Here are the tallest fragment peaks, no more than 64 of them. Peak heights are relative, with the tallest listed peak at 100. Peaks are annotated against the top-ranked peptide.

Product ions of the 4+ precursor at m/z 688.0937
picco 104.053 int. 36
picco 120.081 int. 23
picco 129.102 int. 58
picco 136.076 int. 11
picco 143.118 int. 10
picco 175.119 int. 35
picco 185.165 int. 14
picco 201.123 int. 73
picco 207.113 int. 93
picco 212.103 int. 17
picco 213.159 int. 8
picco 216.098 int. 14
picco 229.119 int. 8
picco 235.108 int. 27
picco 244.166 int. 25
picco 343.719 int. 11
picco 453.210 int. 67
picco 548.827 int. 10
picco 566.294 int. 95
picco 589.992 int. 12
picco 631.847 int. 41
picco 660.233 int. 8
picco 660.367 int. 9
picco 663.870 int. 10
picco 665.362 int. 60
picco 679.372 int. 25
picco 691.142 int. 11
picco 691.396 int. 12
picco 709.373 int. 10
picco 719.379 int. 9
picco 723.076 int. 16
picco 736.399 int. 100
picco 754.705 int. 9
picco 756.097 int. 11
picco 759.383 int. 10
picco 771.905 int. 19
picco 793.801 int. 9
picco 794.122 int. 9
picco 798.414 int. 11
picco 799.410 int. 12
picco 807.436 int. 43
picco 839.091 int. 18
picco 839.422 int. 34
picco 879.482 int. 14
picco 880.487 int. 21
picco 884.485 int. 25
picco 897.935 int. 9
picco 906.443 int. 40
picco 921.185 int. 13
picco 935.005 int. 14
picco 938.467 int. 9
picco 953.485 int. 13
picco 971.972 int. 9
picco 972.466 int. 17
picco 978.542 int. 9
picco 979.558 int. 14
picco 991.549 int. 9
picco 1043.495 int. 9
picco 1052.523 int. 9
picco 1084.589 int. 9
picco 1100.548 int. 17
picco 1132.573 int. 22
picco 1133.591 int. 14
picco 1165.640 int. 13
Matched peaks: y1 +R = 175.12; y3 +YD = 453.21; y4 +L = 566.29; y5 +V = 665.36; y6 +A = 736.40; y7 +A = 807.44; y9 +NM = 1052.52; y22^3 = 839.09; b2 +SF = 235.11; b8 = 953.49; b9 +F = 1100.55; b16^2 = 906.44; y6-NH3 = 719.38; a2 = 207.11; internal VL-CO = 185.17; internal VL = 213.16; internal TN = 216.10; immonium M = 104.05; immonium F = 120.08; immonium Y = 136.08; y22^3 M+1 = 839.42
Sequence: SFTNYIARFPDKGEANMAAVLYDR (90%)
Modifications: none | Molecular formula: C123H185N33O37S | Mass error: +4.6 ppm | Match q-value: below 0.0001 | Protein: Tetratricopeptide TPR_2 repeat protein (Amuc_0544, B2UP12) | Protein positions: 518-541 | Protein's organism: Akkermansia muciniphila | Order not fixed by the main ion series: S1-F2, T3-R8, P10-A15, Y22-D23

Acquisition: The specimen is from Akkermansia muciniphila ATCC BAA-835. The proteins underwent trypsin digestion. Tandem mass spectra were obtained on Orbitrap Exploris 480 by means of HCD fragmentation.